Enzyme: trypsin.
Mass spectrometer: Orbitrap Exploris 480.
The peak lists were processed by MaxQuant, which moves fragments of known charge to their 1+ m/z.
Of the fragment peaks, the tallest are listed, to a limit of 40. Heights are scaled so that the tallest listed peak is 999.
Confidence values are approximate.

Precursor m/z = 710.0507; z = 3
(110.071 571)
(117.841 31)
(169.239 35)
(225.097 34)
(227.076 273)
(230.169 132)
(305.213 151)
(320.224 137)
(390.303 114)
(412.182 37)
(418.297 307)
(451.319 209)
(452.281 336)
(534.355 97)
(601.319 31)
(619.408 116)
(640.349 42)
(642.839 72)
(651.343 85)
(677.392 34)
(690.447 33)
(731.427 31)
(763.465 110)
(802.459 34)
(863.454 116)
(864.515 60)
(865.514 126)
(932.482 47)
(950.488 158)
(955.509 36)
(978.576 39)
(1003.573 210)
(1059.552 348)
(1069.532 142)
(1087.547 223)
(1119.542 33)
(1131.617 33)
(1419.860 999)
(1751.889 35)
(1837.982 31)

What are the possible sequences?
[TMTpro]-FPQADSHLTTQM[Oxidation]K[TMTpro]
Reliability: 99%
Next best: nothing close

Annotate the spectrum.
110.071 (immonium H) | 1059.552 (a7+) | 452.281 (b1+) | 1087.547 (b7+) | 451.319 (y1+) | 950.488 (b6+) | 305.213 (whole tag) | 1069.532 (b7-H2O+) | 863.454 (b5+) | 763.465 (y4-CH4SO+) | 534.355 (y2-CH4SO+) | 651.343 (b9++) | 932.482 (b6-H2O+) | 412.182 (internal PQAD) | 677.392 (b3+)